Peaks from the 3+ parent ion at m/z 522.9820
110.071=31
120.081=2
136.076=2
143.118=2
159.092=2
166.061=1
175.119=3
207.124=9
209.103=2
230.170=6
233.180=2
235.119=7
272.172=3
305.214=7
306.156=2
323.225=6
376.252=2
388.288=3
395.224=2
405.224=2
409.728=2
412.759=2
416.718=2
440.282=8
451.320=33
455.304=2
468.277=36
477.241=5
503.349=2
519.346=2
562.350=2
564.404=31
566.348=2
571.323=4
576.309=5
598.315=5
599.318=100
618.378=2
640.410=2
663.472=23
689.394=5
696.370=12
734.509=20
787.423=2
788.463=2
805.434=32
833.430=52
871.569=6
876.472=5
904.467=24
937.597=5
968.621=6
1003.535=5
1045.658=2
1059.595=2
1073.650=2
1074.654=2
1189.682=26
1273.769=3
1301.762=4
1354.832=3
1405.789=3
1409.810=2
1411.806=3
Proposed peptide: (+304.21)-YMPHAVLK(+304.21)
ID confidence: 99%
PTMs: a TMTpro tag on the N-terminus and a TMTpro tag on K8 | Formula: C61[13C]14H121N13[15N]4O16S | Calculated mass: 1565.9249 Da | Mass error: -0.5 ppm | Matched intensity: 78% | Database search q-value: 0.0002 | Source protein: Pre-mRNA-processing-splicing factor 8 (Prpf8, G3V6H2) | Residues the ladder does not order: none
Assigned peaks:
110.071	immonium H
136.076	immonium Y
207.124	internal PH-28
209.103	internal HA
235.119	internal PH
305.214	cleaved tag
306.156	internal PHA
405.224	internal PHAV
440.282	a1
451.320	y1
468.277	b1
564.404	y2
571.323	a2
599.318	b2
663.472	y3
696.370	b3
734.509	y4
805.434	a4
833.430	b4
871.569	y5
876.472	a5
904.467	b5
968.621	y6
1003.535	b6

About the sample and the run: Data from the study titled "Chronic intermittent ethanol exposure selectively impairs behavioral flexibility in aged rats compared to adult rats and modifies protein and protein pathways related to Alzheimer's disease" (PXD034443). The sample material stems from Rattus norvegicus. Conditions of this sample: material: hippocampus; time: young adult (8 weeks old at start); tmt mix: ethanol gavage and water gavage rats; fraction: 17. The enzyme used for digestion was trypsin. The measurements were made on Q Exactive HF.